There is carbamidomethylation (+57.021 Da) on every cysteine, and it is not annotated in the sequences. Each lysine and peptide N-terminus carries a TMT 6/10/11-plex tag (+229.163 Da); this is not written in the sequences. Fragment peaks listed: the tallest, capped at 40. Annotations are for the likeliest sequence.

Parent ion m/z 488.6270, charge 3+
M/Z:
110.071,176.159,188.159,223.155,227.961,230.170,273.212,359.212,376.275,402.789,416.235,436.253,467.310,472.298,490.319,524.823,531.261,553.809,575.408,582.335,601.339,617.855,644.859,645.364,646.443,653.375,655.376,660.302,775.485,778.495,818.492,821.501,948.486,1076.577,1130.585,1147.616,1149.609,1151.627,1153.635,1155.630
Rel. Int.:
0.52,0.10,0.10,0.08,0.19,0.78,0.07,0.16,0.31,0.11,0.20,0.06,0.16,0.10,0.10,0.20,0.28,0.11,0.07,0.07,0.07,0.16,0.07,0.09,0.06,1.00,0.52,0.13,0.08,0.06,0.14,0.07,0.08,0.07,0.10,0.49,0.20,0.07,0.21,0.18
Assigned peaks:
  376.275 y_1 +K
  402.789 y_3 2+ +AK
  467.310 y_4 2+ +E
  524.823 y_5 2+ +D
  582.335 y_6 2+ +D
  416.235 b_2 +AD
  531.261 b_3 +D
  660.302 b_4 +E
  273.212 a_1
  230.170 tag ion
Rank 1: ADDEAKK - 99%
Chemical formula: C55[13C]12H113N12[15N]3O20
Calculated monoisotopic mass: 1462.8600 Da
Explained intensity: 30%
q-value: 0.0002
Observed mass: 1462.859 Da

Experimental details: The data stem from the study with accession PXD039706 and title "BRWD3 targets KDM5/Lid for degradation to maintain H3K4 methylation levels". Taxonomy: Drosophila melanogaster. Experimental condition: material: embryos; time: 18-24 h after egg laying; extract: anti-HA immunoprecipitation; mixed conditions: BRWD3-HA IP and Oregon-R control IP, 3 replicates each. Enzymatic digestion was performed using trypsin. The instrument was Orbitrap Fusion, and the fragmentation method was HCD.